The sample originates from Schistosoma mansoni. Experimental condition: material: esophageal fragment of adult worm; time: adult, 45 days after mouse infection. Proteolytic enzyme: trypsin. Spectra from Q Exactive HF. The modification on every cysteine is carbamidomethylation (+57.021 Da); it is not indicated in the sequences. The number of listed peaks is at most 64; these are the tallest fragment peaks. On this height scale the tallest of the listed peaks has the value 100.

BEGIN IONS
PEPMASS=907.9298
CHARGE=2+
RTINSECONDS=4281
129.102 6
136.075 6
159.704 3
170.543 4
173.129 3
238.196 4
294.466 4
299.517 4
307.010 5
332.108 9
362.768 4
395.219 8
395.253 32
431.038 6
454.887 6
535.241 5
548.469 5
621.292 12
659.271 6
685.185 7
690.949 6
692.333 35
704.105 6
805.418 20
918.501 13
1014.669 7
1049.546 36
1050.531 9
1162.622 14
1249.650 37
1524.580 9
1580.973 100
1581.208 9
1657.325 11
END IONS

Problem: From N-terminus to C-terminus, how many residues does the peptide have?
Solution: It has 17 residues.

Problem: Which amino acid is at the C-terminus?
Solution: Arginine [R].

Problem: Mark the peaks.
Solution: {"y6": 621.29, "y7 +A": 692.33, "y8 +L": 805.42, "y9 +L": 918.50, "y10 +M": 1049.55, "y11 +L": 1162.62, "y12 +S": 1249.65, "b3 +TDD": 332.11, "imm. Y": 136.08}

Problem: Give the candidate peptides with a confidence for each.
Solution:
  TDDYASLMLLATSSGNR [0.99]

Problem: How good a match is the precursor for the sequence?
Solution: The calculated m/z equals 907.9331; accordingly, the error equals -3.6 ppm.

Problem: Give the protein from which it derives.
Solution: Beta'-coat protein (A0A3Q0KCM5), residues 707 to 723.

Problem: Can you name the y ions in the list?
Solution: y6, y7, y8, y9, y10, y11 and y12.